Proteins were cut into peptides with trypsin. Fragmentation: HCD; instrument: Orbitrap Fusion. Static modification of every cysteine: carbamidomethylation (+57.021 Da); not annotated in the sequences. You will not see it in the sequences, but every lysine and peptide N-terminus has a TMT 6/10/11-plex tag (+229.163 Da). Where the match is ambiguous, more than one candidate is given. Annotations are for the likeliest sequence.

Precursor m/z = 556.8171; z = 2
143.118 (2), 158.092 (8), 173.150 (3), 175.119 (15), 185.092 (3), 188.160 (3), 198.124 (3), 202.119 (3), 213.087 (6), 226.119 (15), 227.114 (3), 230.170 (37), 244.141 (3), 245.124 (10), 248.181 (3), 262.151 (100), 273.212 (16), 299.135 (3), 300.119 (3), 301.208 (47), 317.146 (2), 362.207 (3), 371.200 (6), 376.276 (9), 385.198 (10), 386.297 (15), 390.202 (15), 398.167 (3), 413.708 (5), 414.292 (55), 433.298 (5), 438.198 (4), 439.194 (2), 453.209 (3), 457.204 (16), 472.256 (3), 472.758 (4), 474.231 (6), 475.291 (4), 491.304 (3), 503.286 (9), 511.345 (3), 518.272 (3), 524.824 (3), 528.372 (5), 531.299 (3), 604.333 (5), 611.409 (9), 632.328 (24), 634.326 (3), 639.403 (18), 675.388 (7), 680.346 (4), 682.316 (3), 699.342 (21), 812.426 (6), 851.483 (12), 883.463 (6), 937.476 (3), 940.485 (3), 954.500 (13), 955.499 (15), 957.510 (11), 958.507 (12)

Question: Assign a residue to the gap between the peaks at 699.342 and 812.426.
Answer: Here the gap is 113.084, a match for leucine or isoleucine (L/I) with its residue mass of 113.084.

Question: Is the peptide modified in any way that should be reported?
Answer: No, none to report.

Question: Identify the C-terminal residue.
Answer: Arginine (R).

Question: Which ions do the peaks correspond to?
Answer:
* 262.151 = y2
* 414.292 = b2
* 301.208 = b1
* 230.170 = whole tag
* 699.342 = y6
* 639.403 = b4
* 273.212 = a1
* 457.204 = y4-17
* 175.119 = y1
* 226.119 = PQ internal
* 386.297 = a2
* 851.483 = b6
* 245.124 = y2-17
* 611.409 = a4
* 158.092 = y1-17
* 474.231 = y4
* 213.087 = PD internal
* 812.426 = y7
* 438.198 = PQPD internal
* 682.316 = y6-17
* 185.092 = PD-28 internal
* 300.119 = PDS internal
* 244.141 = y2-18
* 511.345 = b3
* 198.124 = PQ-28 internal

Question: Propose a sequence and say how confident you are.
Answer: {"ALPQPDSR": "99%"}

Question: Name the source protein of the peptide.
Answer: YLP motif-containing protein 1 (Ylpm1, A0A0G2JYQ3), residues 983 to 990.

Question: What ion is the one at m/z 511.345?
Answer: The signal at m/z 511.345 corresponds to b3, namely the first 3 residues (ALP), charge 1+.

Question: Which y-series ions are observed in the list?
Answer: y1, y2, y4, y6 and y7.